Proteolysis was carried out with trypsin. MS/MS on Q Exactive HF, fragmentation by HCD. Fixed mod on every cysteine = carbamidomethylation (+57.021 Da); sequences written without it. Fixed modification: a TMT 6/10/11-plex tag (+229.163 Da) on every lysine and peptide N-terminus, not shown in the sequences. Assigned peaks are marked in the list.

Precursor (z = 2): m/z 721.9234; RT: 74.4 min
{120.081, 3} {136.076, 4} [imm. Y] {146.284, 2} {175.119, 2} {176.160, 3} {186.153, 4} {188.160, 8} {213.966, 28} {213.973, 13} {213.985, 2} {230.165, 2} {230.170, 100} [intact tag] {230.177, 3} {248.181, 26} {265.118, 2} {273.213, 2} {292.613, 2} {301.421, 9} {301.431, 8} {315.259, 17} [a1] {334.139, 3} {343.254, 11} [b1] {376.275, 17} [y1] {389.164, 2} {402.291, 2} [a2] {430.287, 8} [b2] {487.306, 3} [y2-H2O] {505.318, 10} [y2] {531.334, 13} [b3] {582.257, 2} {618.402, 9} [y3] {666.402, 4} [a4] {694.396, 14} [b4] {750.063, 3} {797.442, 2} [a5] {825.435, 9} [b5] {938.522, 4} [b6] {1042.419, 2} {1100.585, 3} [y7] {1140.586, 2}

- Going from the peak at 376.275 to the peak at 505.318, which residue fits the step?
  The gap is 129.043, which matches glutamate (E), residue mass 129.043.

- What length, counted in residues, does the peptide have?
  The peptide has 8 residues.

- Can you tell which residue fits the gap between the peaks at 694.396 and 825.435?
  For a gap of 131.039, the match is methionine (M), with residue mass 131.040.

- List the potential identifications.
  ISTYMLEK, probability 99%

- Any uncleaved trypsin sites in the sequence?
  Zero.